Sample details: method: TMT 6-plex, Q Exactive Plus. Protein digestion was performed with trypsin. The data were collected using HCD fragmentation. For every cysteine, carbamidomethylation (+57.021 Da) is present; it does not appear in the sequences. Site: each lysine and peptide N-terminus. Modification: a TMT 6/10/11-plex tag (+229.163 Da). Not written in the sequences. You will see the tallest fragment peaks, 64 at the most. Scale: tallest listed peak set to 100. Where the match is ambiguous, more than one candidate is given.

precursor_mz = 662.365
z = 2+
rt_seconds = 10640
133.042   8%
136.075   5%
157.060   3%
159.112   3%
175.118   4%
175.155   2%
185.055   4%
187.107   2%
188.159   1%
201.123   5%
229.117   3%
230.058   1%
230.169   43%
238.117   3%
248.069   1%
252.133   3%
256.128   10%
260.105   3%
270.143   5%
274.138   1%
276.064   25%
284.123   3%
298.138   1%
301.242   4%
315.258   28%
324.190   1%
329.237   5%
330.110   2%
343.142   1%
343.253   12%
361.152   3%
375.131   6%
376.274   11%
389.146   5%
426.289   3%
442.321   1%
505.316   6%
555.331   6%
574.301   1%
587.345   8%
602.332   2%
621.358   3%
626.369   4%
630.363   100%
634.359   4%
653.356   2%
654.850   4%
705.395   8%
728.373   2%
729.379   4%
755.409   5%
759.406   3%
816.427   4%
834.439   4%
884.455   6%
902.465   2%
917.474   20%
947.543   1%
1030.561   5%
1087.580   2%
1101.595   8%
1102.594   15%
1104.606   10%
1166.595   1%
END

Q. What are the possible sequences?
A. IM[Oxidation]EAEEK
Match confidence: confident, 99%

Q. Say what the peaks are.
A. 230.17 whole tag, 315.26 a1, 343.25 b1, 376.27 y1, 426.29 b2-CH4SO, 505.32 y2, 555.33 b3-CH4SO, 626.37 b4-CH4SO, 630.36 prec-CH4SO^2+, 634.36 y3, 653.36 prec-H2O^2+, 705.40 y4, 755.41 b5-CH4SO, 816.43 y5-H2O, 834.44 y5, 884.46 b6-CH4SO, 917.47 y6-CH4SO

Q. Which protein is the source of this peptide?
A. Cilia- and flagella-associated protein 53 (CFAP53, A8IRJ7), residues 167 to 173.

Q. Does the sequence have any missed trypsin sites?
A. It has none.

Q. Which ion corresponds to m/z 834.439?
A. m/z 834.439 corresponds to y5, i.e. the last 5 residues (EAEEK), charge 1+.

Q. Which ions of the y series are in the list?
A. y1, y2, y3, y4 and y5.